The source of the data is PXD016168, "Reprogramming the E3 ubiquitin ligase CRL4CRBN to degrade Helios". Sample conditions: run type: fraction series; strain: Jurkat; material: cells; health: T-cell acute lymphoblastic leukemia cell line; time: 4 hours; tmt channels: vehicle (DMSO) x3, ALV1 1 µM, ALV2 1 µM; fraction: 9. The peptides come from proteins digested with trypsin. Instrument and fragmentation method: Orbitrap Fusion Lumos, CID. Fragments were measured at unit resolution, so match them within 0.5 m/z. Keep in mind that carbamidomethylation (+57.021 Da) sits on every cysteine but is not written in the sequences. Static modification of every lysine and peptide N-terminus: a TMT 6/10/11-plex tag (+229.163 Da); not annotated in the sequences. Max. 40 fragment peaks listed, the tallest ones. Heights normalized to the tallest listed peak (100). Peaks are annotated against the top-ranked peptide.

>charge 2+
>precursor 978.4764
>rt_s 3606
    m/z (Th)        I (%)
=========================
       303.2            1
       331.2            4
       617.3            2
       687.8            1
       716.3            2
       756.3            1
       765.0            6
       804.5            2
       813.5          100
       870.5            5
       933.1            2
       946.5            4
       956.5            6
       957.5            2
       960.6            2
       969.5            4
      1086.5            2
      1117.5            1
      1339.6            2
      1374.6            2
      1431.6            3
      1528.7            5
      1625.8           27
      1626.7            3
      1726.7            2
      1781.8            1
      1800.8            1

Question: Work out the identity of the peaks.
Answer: 617.3 -> y5, 716.3 -> y6, 870.5 -> y8, 1117.5 -> y10, 1374.6 -> y12, 1431.6 -> y13, 1528.7 -> y14, 765.0 -> y14(2+), 1625.8 -> y15, 813.5 -> y15(2+), 331.2 -> b1, 1086.5 -> b8, 1339.6 -> b11, 1781.8 -> b15, 969.5 -> parent-H2O(2+), 1626.7 -> y15 iso1

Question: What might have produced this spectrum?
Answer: TPPGPCCSPGVGWAQR (99%)